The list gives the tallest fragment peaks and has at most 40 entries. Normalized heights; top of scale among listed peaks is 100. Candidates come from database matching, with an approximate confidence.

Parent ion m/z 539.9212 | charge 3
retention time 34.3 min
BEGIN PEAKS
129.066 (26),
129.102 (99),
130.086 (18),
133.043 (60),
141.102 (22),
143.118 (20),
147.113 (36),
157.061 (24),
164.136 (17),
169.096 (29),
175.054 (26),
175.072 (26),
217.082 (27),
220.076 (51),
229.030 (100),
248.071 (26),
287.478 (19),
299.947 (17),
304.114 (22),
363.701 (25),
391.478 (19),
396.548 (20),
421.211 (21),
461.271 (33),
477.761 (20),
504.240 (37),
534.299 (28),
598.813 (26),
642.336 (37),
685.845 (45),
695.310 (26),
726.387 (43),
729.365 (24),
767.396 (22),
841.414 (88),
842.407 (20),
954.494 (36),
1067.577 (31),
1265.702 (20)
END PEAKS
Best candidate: C[Carbamidomethyl]SSSELIDHQSNLK (99%)
Modifications: carbamidomethylation on C1; Elemental formula: C65H108N20O26S; Monoisotopic mass: 1616.7464 Da; Mass error: -2.9 ppm; Bond coverage: 10 of 13; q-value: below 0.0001; Protein: Ras GTPase-activating protein nGAP (RASAL2, Q9UJF2); Species: Homo sapiens
Annotated peaks:
129.102: y1-H2O
130.086: y1-NH3
133.043: a1
147.113: y1
157.061: int SS-H2O
175.072: int SS
217.082: int SE
220.076: a2
248.071: b2
304.114: int SSE
363.701: y6²⁺
421.211: y7²⁺
461.271: y4
477.761: y8²⁺
534.299: y9²⁺
598.813: y10²⁺
642.336: y11²⁺
685.845: y12²⁺
726.387: y6
729.365: y13²⁺
841.414: y7
954.494: y8
1067.577: y9

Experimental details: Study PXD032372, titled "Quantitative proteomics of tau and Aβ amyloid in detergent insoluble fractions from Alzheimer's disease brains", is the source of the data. Sample from Homo sapiens. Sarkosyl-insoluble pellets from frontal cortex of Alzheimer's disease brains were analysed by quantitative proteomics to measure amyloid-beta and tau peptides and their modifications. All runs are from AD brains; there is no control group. The sample: material: frontal cortex; clinical group: Alzheimer's disease. Proteolysis: trypsin. These are HCD spectra acquired on Orbitrap Eclipse.